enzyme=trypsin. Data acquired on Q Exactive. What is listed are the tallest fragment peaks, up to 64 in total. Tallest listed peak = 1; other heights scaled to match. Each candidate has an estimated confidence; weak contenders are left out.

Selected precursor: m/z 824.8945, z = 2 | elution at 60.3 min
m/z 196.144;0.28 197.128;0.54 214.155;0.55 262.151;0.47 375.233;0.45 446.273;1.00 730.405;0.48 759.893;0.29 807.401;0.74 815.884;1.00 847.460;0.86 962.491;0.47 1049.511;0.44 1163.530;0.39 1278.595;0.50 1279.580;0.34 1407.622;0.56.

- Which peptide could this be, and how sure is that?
  QLEDNSDNSSIAISR
Est. probability: 0.99

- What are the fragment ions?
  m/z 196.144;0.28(unknown) 197.128;0.54(unknown) 214.155;0.55(a2) 262.151;0.47(y2) 375.233;0.45(y3) 446.273;1.00(y4) 730.405;0.48(unknown) 759.893;0.29(unknown) 807.401;0.74(unknown) 815.884;1.00(precursor-H2O(2+)) 847.460;0.86(y8) 962.491;0.47(y9) 1049.511;0.44(y10) 1163.530;0.39(unknown) 1278.595;0.50(y12) 1279.580;0.34(unknown) 1407.622;0.56(y13).

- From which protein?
  THO complex subunit 2 (SHCRBa_103_C06_R_220, A0A059Q143, Saccharum hybrid), residues 932 to 946.

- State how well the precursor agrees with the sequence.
  Against the calculated m/z of 824.8923, the error is +2.7 ppm.